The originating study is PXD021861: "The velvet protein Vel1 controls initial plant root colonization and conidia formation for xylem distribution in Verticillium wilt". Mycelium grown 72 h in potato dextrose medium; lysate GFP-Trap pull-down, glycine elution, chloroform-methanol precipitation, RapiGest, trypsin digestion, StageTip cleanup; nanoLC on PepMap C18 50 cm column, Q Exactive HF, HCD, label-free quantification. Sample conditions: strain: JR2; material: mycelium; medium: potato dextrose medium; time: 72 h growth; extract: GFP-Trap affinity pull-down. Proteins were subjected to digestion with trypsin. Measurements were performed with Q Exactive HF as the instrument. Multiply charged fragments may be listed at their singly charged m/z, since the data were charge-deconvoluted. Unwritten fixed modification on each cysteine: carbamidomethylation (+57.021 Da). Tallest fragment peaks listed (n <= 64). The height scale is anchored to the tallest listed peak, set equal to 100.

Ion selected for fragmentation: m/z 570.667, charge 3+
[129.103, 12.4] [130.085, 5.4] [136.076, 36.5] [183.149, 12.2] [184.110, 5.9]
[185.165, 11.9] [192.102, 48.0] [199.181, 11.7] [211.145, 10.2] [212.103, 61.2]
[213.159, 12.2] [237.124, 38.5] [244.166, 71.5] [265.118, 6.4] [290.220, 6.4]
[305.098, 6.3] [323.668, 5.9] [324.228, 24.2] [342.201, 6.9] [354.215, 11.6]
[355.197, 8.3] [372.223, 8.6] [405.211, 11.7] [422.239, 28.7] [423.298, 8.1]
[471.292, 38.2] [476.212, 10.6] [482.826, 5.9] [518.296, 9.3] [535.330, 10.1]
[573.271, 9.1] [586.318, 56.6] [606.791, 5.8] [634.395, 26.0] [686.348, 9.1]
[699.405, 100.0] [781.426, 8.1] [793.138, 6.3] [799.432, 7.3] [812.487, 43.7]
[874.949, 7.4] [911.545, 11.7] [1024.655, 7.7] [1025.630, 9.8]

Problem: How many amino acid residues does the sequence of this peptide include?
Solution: 15 amino acid residues.

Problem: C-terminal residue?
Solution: Lysine, written K.

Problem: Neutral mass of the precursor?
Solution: The m/z less the proton mass (1.00728), all multiplied by 3, is 1708.979 Da.

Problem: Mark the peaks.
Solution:
ion	m/z
y_2	244.17
y_3	372.22
y_4	471.29
y_5	586.32
y_6	699.41
y_7	812.49
y_8	911.55
b_2	265.12
b_4	476.21
b_5	573.27
b_6	686.35
b_7	799.43
y_1-H2O	129.10
y_1-NH3	130.09
y_3-H2O	354.22
y_3-NH3	355.20
b_7-H2O	781.43
a_2	237.12
internal-PL-CO	183.15
internal-PN-CO	184.11
internal-LV-CO	185.17
internal-PL	211.15
internal-PN	212.10
internal-LV	213.16
internal-PLL	324.23
internal-IID	342.20
internal-PNPL	422.24
internal-PLLV	423.30
internal-PNPLLV	634.40
immonium Y	136.08

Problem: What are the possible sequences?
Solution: YTPNPLLVIIDVQPK
ID confidence: 99%

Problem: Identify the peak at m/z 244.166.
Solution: The ion y_2 gives the peak at m/z 244.166; it corresponds to the last 2 residues (PK), charge 1+.

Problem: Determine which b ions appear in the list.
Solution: b2, b4, b5, b6 and b7.

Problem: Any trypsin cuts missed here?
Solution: It has none.

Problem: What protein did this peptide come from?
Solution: MPN domain-containing protein (BJF96_g1244, A0A366PLS8), residues 122 to 136.